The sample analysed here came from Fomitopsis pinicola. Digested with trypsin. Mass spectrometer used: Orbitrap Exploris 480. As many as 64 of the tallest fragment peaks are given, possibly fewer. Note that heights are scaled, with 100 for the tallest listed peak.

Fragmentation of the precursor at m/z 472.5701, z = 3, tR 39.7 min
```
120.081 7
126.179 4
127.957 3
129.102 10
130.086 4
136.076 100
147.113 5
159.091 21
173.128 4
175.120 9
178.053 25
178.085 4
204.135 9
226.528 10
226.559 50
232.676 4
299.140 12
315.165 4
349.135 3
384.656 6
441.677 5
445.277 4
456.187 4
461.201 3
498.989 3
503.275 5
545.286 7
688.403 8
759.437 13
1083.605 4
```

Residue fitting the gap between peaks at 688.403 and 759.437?
A residue mass of 71.037, that of alanine (A), matches the observed gap of 71.034.

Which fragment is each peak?
147.113 (y1), 204.135 (y2), 445.277 (y4), 688.403 (y6), 759.437 (y7), 545.286 (y10^2), 129.102 (y1-H2O), 130.086 (y1-NH3), 315.165 (y3-NH3), 299.140 (a2), 136.076 (Imm-Y), 159.091 (Imm-W)

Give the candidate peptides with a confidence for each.
YYSGWADKIQGK
Probability correct: 99%
Other contenders: none in contention

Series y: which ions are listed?
y1, y2, y4, y6, y7 and y10.

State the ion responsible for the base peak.
The signal at m/z 136.076 is annotated Imm-Y: the immonium ion of tyrosine.

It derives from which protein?
Aldehyde dehydrogenase domain-containing protein (FOMPIDRAFT_1131909, S8DX43, Fomitopsis schrenkii), residues 130 to 141.

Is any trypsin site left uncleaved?
The number of missed sites is 1: after K8.